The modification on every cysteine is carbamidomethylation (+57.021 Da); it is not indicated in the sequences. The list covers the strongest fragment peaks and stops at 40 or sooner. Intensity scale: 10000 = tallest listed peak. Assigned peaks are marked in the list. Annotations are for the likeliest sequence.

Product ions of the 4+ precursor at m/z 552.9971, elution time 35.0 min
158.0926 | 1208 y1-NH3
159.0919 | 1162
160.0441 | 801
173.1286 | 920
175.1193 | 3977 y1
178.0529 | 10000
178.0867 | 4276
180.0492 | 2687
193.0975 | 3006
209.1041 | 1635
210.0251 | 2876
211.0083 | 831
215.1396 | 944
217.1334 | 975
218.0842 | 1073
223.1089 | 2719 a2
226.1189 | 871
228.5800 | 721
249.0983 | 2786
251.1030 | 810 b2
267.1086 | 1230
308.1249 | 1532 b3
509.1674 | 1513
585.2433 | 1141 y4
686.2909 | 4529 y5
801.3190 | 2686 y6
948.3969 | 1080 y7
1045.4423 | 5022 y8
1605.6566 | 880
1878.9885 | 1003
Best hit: YSGYLEHADKPFDTSCYR
Probability correct: 90%
Chemical formula: C98H137N25O32S | Matched intensity: 38% | Bonds covered: 8 of 17 | Species: Xenopus laevis | Order taken from the database: Y1-S2, Y4-K10, S15-Y17

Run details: Sample from Xenopus laevis. Recorded for this sample: material: oocyte lysate, cross-linked, size-exclusion void-volume fractions; time: stage II oocyte. Protease: trypsin. What were the spectra measured on? Q Exactive.